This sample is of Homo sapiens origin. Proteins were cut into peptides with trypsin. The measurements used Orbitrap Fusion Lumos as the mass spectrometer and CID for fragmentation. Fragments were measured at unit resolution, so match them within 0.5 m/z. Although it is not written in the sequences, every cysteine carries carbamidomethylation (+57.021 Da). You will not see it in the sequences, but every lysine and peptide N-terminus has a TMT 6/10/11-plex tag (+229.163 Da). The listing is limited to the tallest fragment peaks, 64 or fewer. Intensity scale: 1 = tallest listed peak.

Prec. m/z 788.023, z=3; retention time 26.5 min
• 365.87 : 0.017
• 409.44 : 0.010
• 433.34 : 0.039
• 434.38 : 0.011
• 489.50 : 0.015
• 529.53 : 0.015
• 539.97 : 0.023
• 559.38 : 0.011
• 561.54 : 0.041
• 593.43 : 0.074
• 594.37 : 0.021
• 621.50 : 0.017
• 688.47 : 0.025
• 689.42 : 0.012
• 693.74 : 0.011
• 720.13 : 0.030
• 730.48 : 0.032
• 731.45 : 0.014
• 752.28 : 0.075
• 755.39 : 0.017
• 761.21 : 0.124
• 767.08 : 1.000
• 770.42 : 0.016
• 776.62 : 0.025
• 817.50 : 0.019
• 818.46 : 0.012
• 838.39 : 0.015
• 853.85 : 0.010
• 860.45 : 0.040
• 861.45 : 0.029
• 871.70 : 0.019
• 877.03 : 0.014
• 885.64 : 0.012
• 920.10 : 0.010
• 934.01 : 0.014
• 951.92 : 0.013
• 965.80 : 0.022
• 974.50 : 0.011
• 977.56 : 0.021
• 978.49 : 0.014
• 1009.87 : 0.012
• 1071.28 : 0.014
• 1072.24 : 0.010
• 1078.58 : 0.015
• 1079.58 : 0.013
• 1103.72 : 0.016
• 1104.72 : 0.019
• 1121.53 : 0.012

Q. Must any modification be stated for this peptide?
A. Yes, the peptide carries oxidation on M8.

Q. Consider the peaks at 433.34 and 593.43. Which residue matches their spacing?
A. The step is 160.09; cysteine (C) with carbamidomethylation has residue mass 160.03 and matches it.

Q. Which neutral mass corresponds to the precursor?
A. M = (m/z − 1.00728) × 3 = 2361.047 Da.

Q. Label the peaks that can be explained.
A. 433.34 = y2 +GK, 593.43 = y3 +C, 730.48 = y4 +H, 977.56 = y6 +CS, 688.47 = b4, 860.45 = b6 +GD, 561.54 = b8++ +NM(+15.99), 965.80 = b14++, 434.38 = y2 iso1, 594.37 = y3 iso1, 689.42 = b4 iso1, 731.45 = y4 iso1, 978.49 = y6 iso1

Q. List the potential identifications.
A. DTLEGDNM(+15.99)YTCSHCGK - secure, 99%

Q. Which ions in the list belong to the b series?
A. b4, b6, b8 and b14.

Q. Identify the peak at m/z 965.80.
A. The ion at m/z 965.80 is b14++, corresponding to the first 14 residues (DTLEGDNMYTCSHC), charge 2+.